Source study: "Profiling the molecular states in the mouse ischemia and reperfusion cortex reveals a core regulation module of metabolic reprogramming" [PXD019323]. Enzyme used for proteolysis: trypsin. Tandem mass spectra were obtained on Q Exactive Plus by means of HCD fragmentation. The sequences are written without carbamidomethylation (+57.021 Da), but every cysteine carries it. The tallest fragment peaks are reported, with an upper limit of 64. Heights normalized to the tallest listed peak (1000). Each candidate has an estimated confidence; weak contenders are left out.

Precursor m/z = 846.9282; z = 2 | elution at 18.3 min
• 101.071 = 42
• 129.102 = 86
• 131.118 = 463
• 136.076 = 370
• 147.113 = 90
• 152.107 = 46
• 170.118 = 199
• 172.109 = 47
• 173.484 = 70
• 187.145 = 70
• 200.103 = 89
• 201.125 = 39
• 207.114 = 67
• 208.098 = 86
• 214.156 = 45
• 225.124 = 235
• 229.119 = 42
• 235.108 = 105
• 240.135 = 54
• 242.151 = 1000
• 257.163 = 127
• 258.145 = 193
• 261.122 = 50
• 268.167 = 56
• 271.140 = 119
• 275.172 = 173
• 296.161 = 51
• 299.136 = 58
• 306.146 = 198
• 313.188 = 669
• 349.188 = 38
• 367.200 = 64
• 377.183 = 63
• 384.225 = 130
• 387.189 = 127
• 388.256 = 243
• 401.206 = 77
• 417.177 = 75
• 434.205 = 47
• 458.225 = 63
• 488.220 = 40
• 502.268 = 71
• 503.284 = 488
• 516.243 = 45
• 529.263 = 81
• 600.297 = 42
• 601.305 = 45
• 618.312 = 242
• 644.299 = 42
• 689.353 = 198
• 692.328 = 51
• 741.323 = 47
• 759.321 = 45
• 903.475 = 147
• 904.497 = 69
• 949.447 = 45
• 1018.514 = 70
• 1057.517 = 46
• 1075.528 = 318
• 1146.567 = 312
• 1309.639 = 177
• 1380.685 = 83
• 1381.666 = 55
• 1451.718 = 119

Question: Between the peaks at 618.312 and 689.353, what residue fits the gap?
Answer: With a residue mass of 71.037, alanine (A) matches the gap of 71.041.

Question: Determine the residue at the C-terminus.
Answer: Lysine [K].

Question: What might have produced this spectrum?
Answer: {"LQAAYAGDK[hydroxyisobutyryl]ADDIQK": "fairly confident"}

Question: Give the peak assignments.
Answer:
| m/z | ion |
|---|---|
| 147.113 | y1 |
| 275.172 | y2 |
| 388.256 | y3 |
| 503.284 | y4 |
| 618.312 | y5 |
| 689.353 | y6 |
| 903.475 | y7 |
| 1018.514 | y8 |
| 1146.567 | y10 |
| 1309.639 | y11 |
| 1451.718 | y13 |
| 242.151 | b2 |
| 313.188 | b3 |
| 384.225 | b4 |
| 129.102 | y1-H2O |
| 257.163 | y2-H2O |
| 258.145 | y2-NH3 |
| 600.297 | y5-H2O |
| 225.124 | b2-NH3 |
| 296.161 | b3-NH3 |
| 367.200 | b4-NH3 |
| 601.305 | b6-NH3 |
| 644.299 | b12-H2O++ |
| 214.156 | a2 |
| 172.109 | int. QA-CO |
| 200.103 | int. QA |
| 201.125 | int. DI-CO |
| 207.114 | int. AY-CO |
| 229.119 | int. DI |
| 235.108 | int. AY |
| 271.140 | int. QAA |
| 306.146 | int. AAY |
| 377.183 | int. AAYA |
| 387.189 | int. GDK[hydroxyisobutyryl] |
| 401.206 | int. DK[hydroxyisobutyryl]A |
| 434.205 | int. QAAY |
| 458.225 | int. AGDK[hydroxyisobutyryl] |
| 101.071 | immonium Q |
| 136.076 | immonium Y |

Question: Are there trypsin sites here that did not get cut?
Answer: No, none.

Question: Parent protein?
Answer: Spectrin beta chain, non-erythrocytic 1 (Sptbn1, Q62261), residues 1870 to 1884.